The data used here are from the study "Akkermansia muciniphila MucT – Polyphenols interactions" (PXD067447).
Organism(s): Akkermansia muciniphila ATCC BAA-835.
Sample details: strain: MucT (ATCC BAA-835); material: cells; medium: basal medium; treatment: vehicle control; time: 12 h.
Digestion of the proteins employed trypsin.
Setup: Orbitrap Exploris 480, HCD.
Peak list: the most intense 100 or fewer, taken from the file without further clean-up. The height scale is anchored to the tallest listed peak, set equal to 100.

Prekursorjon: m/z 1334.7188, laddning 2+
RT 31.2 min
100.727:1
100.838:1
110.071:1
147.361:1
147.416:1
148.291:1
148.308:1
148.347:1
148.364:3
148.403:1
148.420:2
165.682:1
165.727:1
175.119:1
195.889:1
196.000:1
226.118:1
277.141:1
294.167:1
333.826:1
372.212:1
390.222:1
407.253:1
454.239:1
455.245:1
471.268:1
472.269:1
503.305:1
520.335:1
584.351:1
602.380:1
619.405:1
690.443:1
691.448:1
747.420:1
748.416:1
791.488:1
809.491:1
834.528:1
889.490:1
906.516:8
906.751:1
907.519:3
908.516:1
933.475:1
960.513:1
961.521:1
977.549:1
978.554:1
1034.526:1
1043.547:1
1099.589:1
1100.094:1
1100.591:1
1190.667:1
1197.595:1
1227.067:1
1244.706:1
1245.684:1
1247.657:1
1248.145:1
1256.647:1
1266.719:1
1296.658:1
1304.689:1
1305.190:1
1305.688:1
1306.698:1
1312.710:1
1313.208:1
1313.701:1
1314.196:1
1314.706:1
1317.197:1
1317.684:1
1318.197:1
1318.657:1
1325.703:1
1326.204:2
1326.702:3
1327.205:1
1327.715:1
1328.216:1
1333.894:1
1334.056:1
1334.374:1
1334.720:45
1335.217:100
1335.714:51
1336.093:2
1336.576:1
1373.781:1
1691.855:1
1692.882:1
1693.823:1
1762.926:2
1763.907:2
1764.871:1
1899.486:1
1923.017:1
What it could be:
- HRLIVATDAPGLQVYTGEYLPQAR (0.99)
Precursor error: +3.7 ppm
Share of listed intensity explained: 90%
Backbone bonds with an ion: 17 of 23
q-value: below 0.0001
Species: Akkermansia muciniphila
Neutral mass: 2667.423 Da
Stretches of unproven order: H1-R2, P10-L12, G17-E18, P21-A23
Fragment annotation: 175.119 [y1], 471.268 [y4], 584.351 [y5], 747.420 [y6], 933.475 [y8], 1034.526 [y9], 1197.595 [y10], 1296.658 [y11], 1691.855 [y15], 1762.926 [y16], 294.167 [b2], 407.253 [b3], 520.335 [b4], 619.405 [b5], 690.443 [b6], 791.488 [b7], 906.516 [b8], 977.549 [b9], 1244.706 [b12], 961.521 [b18(2+)], 1099.589 [b20(2+)], 1247.657 [b23(2+)], 454.239 [y4-17], 277.141 [b2-17], 390.222 [b3-17], 503.305 [b4-17], 602.380 [b5-17], 889.490 [b8-17], 960.513 [b9-17], 1325.703 [parent-18(2+)], 1326.204 [parent-17(2+)], 1334.720 [parent(2+)], 226.118 [int(PQ)], 110.071 [immonium H], 455.245 [y4-17 M+1], 472.269 [y4 M+1], 691.448 [b6 M+1], 907.519 [b8 M+1], 908.516 [b8 M+2], 978.554 [b9 M+1], 1100.094 [b20(2+) M+1], 1100.591 [b20(2+) M+2], 1326.702 [parent-17(2+) M+1], 1327.205 [parent-17(2+) M+2], 1327.715 [parent-17(2+) M+3], 1335.217 [parent(2+) M+1], 1335.714 [parent(2+) M+2]